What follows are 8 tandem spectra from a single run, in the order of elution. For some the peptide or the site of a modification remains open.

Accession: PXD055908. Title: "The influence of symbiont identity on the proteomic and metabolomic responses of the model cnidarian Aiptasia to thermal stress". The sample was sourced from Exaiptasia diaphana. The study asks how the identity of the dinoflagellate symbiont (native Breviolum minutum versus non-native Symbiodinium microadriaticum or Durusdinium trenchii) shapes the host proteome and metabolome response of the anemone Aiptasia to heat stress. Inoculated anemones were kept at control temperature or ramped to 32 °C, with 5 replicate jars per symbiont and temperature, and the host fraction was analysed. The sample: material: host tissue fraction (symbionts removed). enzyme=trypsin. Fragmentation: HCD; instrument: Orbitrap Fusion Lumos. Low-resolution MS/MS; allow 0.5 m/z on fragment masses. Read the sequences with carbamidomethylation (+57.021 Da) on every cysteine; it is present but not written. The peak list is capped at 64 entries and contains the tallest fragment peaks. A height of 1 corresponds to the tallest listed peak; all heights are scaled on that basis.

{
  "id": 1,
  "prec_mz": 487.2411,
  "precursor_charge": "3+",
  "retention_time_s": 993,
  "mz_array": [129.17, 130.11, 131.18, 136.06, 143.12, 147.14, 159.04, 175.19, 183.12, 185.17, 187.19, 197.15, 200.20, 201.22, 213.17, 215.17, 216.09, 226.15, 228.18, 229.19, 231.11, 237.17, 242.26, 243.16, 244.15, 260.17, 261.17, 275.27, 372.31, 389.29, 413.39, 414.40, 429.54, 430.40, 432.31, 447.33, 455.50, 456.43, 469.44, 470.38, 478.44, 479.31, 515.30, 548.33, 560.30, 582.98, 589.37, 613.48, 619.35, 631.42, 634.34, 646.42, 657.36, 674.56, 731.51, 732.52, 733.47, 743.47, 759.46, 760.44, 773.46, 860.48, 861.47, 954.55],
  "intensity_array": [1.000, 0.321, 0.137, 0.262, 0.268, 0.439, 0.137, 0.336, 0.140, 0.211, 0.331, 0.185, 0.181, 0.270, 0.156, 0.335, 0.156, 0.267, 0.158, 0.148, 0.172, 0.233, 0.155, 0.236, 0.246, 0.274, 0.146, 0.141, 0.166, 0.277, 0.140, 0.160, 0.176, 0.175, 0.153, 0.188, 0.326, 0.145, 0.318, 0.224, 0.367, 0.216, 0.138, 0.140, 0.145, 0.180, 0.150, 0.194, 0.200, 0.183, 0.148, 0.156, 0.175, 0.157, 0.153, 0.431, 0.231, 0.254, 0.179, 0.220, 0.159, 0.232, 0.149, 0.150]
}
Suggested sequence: no reliable match

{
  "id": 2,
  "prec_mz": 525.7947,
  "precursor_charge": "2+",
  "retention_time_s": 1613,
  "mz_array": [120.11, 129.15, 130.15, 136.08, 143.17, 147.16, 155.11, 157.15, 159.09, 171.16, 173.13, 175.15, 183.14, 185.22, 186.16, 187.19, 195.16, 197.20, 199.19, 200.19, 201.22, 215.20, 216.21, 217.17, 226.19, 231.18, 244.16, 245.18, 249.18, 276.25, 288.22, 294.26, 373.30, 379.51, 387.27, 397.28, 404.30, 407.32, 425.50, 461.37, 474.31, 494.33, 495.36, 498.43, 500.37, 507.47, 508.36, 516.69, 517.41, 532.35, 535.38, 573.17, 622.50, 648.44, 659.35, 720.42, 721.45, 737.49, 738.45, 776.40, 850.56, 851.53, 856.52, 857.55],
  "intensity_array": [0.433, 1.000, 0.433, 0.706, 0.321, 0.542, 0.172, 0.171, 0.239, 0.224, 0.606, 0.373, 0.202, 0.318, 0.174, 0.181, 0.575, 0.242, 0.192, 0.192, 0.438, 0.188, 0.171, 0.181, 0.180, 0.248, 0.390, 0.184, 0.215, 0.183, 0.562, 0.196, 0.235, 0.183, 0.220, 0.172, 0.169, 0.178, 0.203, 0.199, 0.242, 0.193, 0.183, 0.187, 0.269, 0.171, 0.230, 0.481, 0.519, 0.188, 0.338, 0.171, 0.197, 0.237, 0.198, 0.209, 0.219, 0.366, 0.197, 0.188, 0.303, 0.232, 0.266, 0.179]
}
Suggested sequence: EAIDKSLFK
Confidence: almost certain
Other contenders: none found
Peak annotations: y1-18 = 129.15 | a2 = 173.13 | y1 = 147.16 | precursor-18^2+ = 516.69 | b2 = 201.22 | immonium F = 120.11 | y6 = 737.49 | y7 = 850.56 | y6-17 = 720.42 | b2-18 = 183.14 | y8^2+ = 461.37 | y6 iso1 = 738.45 | y5 = 622.50 | y2 = 294.26 | y4 = 494.33 | y2-18 = 276.25 | y3 = 407.32

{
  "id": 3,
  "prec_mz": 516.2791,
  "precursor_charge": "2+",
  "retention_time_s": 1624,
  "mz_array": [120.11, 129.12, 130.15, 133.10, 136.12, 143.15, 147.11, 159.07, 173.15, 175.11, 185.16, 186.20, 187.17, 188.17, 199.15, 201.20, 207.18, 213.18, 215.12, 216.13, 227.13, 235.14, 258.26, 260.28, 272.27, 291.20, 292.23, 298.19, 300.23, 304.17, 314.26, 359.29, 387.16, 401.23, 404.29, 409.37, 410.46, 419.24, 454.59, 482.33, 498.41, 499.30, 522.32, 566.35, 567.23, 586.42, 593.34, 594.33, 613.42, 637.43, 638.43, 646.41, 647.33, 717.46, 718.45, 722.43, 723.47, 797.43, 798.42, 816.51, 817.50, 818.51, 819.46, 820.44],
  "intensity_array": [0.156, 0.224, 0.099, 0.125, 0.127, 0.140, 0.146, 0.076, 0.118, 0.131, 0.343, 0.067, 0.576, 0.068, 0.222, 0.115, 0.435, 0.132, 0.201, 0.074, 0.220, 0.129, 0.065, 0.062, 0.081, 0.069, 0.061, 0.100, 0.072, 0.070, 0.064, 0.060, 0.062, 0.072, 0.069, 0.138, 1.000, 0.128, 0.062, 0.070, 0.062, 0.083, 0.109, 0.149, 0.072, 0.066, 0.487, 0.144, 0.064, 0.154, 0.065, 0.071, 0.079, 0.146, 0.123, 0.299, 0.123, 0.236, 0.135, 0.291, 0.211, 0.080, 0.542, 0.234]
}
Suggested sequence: VLPEAYSPR
Confidence: almost certain
Other contenders: none found
Peak annotations: y7^2+ = 410.46 | y7 = 819.46 | y5 = 593.34 | a2 = 185.16 | y6 = 722.43 | y7 iso1 = 820.44 | y5 iso1 = 594.33 | b2 = 213.18 | y1 = 175.11 | immonium Y = 136.12 | y6 iso1 = 723.47 | y4 = 522.32 | y2 = 272.27 | a5 = 482.33 | y3 = 359.29

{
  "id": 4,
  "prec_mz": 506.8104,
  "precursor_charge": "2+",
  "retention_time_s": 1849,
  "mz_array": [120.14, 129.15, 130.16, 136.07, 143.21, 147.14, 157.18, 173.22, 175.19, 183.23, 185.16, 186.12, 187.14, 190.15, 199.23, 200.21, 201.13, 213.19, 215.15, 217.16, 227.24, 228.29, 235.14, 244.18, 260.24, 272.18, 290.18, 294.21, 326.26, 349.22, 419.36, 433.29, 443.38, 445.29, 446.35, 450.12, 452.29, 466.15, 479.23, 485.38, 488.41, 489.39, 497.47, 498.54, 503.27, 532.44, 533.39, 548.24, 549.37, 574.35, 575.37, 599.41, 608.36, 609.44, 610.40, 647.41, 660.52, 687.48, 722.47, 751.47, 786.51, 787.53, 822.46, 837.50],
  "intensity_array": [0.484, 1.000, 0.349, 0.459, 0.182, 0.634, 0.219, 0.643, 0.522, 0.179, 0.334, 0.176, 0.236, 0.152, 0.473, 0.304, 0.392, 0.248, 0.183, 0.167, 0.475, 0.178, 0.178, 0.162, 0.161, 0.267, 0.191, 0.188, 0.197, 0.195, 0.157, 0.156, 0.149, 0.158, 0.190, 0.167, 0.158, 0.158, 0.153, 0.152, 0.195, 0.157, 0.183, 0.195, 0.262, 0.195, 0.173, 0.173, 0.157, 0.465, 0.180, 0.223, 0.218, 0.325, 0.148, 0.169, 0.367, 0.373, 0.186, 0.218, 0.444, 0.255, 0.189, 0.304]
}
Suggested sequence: LIVLASGSPR
Confidence: highly likely
Other contenders: none found
Peak annotations: y1 = 175.19 | b2 = 227.24 | a2 = 199.23 | y6 = 574.35 | y8 = 786.51 | y7 = 687.48 | y2 = 272.18 | y5 = 503.27 | y8 iso1 = 787.53 | y1-18 = 157.18 | b3 = 326.26 | y6 iso1 = 575.37

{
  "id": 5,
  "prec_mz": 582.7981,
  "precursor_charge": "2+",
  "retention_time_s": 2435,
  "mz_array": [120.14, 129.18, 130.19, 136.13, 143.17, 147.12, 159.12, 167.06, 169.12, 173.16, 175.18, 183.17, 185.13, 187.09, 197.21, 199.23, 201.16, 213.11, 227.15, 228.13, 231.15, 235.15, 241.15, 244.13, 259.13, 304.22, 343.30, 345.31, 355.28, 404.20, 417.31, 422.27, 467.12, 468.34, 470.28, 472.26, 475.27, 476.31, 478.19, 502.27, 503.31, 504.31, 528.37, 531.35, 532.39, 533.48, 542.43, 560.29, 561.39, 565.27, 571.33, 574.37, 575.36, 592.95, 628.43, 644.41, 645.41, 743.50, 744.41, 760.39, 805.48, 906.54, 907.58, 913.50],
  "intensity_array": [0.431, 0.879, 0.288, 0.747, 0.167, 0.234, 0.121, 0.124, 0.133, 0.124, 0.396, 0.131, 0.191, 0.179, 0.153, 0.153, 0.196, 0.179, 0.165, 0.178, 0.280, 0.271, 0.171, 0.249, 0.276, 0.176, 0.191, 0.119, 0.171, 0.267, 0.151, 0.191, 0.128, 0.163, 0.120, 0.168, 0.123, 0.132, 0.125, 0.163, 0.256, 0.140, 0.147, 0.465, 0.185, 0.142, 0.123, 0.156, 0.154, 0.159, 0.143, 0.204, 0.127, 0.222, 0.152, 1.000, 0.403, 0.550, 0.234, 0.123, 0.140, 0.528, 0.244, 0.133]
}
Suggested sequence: EEYVLNIER
Confidence: almost certain
Other contenders: none found
Peak annotations: y5 = 644.41 | immonium Y = 136.13 | y6 = 743.50 | y7 = 906.54 | y4 = 531.35 | y5 iso1 = 645.41 | y1 = 175.18 | a2 = 231.15 | b2 = 259.13 | b3-18 = 404.20 | b4-18 = 503.31 | y7 iso1 = 907.58 | y6 iso1 = 744.41 | b3 = 422.27 | y4 iso1 = 532.39 | y2 = 304.22 | b2-18 = 241.15 | y3 = 417.31

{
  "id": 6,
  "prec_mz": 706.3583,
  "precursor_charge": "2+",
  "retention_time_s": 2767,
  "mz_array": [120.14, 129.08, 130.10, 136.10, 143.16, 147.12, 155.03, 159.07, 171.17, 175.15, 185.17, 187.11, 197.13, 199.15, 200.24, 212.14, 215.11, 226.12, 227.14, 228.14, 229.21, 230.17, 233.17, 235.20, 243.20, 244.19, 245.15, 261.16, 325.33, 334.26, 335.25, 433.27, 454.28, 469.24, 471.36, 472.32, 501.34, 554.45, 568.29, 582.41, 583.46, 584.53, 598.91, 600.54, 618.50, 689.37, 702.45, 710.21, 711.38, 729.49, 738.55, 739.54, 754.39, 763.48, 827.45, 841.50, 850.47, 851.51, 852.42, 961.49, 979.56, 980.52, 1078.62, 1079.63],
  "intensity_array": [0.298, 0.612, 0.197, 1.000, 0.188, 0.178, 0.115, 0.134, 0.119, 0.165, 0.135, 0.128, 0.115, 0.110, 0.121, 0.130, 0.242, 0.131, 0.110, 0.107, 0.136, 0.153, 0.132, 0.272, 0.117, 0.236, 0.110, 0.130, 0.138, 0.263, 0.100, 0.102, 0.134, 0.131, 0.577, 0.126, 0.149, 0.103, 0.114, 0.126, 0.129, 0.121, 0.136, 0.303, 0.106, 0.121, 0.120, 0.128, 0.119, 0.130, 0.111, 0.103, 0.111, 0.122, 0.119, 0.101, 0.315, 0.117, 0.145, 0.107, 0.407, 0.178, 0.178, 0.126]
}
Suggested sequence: GLYVESYEPNLK
Confidence: almost certain
Other contenders: none found
Peak annotations: immonium Y = 136.10 | y1-18 = 129.08 | y4 = 471.36 | y8 = 979.56 | y7 = 850.47 | y5 = 600.54 | b3 = 334.26 | a2 = 143.16 | y8 iso1 = 980.52 | y1 = 147.12 | y9 = 1078.62 | y5-18 = 582.41 | y4 iso1 = 472.32 | y9 iso1 = 1079.63 | y6 = 763.48 | b2 = 171.17 | y2-17 = 243.20 | y7 iso1 = 851.51 | y8-18 = 961.49 | b4 = 433.27

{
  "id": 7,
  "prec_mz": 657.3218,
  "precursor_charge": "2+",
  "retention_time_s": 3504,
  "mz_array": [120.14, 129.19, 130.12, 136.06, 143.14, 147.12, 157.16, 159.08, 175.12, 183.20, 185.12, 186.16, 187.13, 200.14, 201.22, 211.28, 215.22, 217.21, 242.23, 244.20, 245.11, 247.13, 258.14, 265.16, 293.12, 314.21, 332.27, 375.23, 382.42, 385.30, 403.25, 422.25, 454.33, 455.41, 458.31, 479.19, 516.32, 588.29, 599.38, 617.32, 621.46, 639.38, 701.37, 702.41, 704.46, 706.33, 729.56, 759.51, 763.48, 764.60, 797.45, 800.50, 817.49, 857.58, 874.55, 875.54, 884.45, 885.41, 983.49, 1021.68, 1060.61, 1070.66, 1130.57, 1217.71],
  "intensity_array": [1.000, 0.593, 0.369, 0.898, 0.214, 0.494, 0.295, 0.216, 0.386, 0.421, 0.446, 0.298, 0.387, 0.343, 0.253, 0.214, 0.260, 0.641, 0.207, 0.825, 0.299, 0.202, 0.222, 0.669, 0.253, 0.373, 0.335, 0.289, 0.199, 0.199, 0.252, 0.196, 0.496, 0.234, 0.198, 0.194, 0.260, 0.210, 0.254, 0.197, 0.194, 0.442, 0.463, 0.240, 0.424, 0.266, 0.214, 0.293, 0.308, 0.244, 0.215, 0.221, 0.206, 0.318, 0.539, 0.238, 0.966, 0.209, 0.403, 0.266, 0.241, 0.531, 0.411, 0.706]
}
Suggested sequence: DTWLPDINDPK
Confidence: more likely than not
Other contenders: none found
Peak annotations: y2 = 244.20 | b2 = 217.21 | y1-18 = 129.19 | b9 = 1070.66 | y1 = 147.12 | y6 = 701.37 | a3 = 375.23 | b4 = 516.32 | b3 = 403.25 | y6 iso1 = 702.41 | immonium W = 159.08 | b3-18 = 385.30

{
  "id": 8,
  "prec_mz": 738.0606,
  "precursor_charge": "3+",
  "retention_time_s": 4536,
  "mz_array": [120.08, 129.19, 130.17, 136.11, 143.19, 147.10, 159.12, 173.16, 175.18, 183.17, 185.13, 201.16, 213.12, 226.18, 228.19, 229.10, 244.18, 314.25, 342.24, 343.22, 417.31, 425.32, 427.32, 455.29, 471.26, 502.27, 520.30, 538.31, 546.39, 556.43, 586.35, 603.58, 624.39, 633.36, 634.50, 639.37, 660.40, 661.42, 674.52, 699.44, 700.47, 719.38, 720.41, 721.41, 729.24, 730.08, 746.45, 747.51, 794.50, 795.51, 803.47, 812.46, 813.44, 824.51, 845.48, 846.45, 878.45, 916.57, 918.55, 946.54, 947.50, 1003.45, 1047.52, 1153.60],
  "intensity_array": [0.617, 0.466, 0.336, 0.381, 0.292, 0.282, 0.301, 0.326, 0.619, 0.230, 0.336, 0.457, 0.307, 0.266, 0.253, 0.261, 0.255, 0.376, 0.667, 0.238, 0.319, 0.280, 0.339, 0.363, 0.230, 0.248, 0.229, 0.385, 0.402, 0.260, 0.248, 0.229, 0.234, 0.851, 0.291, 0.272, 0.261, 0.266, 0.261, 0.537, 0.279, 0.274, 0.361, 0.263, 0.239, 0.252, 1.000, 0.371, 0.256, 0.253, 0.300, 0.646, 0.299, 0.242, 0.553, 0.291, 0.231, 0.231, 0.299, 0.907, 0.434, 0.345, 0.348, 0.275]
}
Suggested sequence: DNKIDIIPDEITVLSELER
Confidence: almost certain
Other contenders: none found
Peak annotations: y6 = 746.45 | y8 = 946.54 | y5 = 633.36 | b7 = 812.46 | y1 = 175.18 | y7 = 845.48 | b6 = 699.44 | y8 iso1 = 947.50 | y4 = 546.39 | y6 iso1 = 747.51 | b8^2+ = 455.29 | y3 = 417.31 | b2-17 = 213.12 | b7 iso1 = 813.44 | y5 iso1 = 634.50 | y7 iso1 = 846.45 | b6 iso1 = 700.47 | b10 = 1153.60 | b7-18 = 794.50 | b5 = 586.35 | b4 = 471.26